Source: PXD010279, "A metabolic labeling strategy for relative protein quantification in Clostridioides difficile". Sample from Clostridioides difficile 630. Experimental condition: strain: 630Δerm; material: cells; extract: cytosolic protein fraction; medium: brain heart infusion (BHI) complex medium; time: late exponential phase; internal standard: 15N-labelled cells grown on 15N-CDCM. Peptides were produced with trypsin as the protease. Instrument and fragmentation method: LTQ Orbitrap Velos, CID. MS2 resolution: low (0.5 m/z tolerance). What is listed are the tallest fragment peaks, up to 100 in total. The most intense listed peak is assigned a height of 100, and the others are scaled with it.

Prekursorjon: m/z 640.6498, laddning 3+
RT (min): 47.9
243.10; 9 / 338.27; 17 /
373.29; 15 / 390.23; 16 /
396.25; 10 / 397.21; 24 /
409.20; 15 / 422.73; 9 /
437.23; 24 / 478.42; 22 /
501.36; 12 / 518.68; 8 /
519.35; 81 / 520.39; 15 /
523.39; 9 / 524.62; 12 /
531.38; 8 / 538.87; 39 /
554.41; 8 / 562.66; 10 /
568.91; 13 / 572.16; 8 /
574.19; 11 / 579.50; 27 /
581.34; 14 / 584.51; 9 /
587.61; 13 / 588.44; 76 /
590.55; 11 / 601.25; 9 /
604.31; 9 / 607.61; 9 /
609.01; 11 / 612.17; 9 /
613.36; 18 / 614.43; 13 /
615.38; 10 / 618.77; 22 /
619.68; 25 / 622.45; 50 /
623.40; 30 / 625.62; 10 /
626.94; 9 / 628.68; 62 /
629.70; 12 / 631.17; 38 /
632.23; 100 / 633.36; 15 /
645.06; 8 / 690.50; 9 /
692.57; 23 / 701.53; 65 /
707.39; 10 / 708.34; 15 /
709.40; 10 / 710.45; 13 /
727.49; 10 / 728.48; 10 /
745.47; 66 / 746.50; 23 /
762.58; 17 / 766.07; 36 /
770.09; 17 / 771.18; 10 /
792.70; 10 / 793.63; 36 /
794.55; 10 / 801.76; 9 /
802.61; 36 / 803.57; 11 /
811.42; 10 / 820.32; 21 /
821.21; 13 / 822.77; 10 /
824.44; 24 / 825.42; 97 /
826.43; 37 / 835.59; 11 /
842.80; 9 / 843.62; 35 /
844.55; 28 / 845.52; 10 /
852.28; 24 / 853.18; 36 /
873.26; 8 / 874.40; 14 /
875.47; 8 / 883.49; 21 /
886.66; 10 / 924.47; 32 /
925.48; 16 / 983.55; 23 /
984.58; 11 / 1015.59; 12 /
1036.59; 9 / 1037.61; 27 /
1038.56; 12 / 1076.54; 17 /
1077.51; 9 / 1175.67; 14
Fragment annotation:
632.23: y_5
519.35: y_4
588.44: b_11^2+
745.47: y_6
701.53: b_13^2+
538.87: b_10^2+
766.07: b_14^2+
746.50: y_6 iso1
1076.54: b_10
390.23: y_3
633.36: y_5 iso1
520.39: y_4 iso1
1175.67: b_11
874.40: y_15^2+
727.49: y_6-H2O
690.50: b_6
1077.51: b_10 iso1
645.06: b_12^2+
Match: ATEKMEN(+0.98)GDVVLLENTR, probable, 85%; none of these, unlikely, 15%
Chemical formula: C79H134N22O31S
Precursor error: -1.6 ppm
Explained intensity: 30%
Protein: Phosphoglycerate kinase (pgk, Q181T8)
Protein positions: 107-123
Observed mass: 1918.928 Da